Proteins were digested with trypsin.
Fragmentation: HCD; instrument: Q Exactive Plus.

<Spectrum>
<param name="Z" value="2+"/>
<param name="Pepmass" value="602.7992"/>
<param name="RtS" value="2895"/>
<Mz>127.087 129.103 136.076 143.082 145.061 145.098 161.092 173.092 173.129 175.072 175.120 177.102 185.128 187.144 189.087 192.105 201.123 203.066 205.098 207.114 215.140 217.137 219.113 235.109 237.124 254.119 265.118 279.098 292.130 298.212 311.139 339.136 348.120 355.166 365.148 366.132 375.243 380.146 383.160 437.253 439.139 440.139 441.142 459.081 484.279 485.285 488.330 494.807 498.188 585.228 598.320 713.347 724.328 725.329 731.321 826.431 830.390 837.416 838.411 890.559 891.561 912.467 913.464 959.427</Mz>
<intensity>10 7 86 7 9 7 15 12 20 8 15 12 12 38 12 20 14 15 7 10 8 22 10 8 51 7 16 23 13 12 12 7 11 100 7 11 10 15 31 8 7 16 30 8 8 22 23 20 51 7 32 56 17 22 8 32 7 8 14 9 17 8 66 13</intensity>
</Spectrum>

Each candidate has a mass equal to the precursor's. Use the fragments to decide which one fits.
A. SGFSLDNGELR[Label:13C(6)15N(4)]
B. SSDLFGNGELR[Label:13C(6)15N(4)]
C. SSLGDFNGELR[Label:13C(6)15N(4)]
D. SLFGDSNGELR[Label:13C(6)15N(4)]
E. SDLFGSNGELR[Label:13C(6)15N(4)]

Answer: A (SGFSLDNGELR[Label:13C(6)15N(4)]). Ion matches (b and y): 9 for A, 5 for B, 5 for C, 5 for D and 5 for E.

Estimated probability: 0.99
Labelled peaks:
m/z 913.46: y8+
m/z 713.35: y6+
m/z 826.43: y7+
m/z 598.32: y5+
m/z 292.13: b3+
m/z 298.21: y2+
m/z 185.13: y1+
m/z 145.06: b2+
m/z 484.28: y4+